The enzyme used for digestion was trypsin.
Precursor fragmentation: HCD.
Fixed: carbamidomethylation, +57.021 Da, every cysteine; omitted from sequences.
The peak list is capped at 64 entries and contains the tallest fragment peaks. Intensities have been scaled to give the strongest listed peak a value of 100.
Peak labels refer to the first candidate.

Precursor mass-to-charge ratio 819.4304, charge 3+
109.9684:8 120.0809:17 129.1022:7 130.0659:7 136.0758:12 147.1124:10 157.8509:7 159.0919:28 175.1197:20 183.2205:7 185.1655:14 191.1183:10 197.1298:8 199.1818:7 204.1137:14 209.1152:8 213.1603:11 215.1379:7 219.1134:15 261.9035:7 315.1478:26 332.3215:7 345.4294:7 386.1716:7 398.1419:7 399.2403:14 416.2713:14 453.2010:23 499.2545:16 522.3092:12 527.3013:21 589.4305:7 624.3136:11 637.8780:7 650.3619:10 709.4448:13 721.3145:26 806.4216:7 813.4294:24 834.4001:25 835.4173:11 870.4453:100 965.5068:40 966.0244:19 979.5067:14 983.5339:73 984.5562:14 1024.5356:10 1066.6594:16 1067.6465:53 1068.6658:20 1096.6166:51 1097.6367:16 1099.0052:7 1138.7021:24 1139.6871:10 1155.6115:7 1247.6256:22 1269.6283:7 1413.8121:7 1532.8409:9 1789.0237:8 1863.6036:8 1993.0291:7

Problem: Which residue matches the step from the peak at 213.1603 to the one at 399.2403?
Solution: The peaks are 186.0800 apart, matching tryptophan (W) with residue mass 186.0793.

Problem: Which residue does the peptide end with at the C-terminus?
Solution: Arginine, i.e. R.

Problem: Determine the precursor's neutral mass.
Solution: The calculation (m/z − 1.00728) × 3 returns 2455.269 Da.

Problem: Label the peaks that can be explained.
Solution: 870.45 y7+, 983.53 y8+, 1096.62 y9+, 965.51 y17++, 159.09 imm(W), 315.15 internal WQ, 813.43 y6+, 453.20 internal PPEE, 1247.63 b11+, 527.30 b4+, 175.12 y1+, 399.24 b3+, 979.51 b8+, 185.17 a2+, 522.31 y4+, 136.08 imm(Y), 213.16 b2+, 650.36 y5+

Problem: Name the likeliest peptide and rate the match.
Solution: IVWQPPEEPNGIILGYQIAYR (90%)

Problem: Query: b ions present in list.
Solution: b2, b3, b4, b8 and b11.

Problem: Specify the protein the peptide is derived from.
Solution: Protein sidekick-1 (SDK1, Q7Z5N4), residues 1396 to 1416.